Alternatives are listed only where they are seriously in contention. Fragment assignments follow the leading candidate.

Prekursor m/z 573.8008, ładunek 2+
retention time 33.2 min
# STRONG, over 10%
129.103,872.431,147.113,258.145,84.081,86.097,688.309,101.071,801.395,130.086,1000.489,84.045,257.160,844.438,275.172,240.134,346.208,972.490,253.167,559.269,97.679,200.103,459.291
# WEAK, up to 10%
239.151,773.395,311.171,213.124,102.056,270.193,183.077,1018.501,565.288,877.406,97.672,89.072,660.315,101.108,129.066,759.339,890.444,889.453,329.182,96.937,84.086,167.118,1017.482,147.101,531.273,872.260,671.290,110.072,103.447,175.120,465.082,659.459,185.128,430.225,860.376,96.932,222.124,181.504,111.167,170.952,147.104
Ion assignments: 84.05 Imm-E-H2O, 84.08 Imm-K-NH3, 86.10 Imm-L/I, 101.07 Imm-Q, 101.11 Imm-K, 102.06 Imm-E, 129.10 y1-H2O, 130.09 y1-NH3, 147.11 y1, 185.13 internal-LA, 200.10 internal-AQ, 253.17 b2-NH3, 257.16 y2-H2O, 258.15 y2-NH3, 270.19 b2, 275.17 y2, 329.18 y3-NH3, 346.21 y3, 430.23 b3, 459.29 y4, 531.27 a4, 559.27 b4, 565.29 precursor-NH3^2, 660.32 a5, 688.31 b5, 773.40 a6, 801.40 b6, 844.44 a7, 860.38 y7-NH3, 872.43 b7, 877.41 y7, 972.49 a8, 1000.49 b8
Top candidate: LRC[+57.0215]EELAQK
Reliability: near certain, 99%
Calculated monoisotopic mass: 1145.5863 Da
Cleavages seen: 7 of 8
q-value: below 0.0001
From protein: Pentacotripeptide-repeat region of PRORP domain-containing protein (LtaPh_2017200, A0A640KET7)
Observed mass: 1145.587 Da
Order not fixed by the main ion series: L1-R2

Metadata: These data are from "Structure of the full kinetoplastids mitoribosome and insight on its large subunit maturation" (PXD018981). The study covers Leishmania tarentolae and Trypanosoma cruzi cruzi. The protease here was trypsin. Tandem mass spectra were obtained on Q Exactive by means of HCD fragmentation.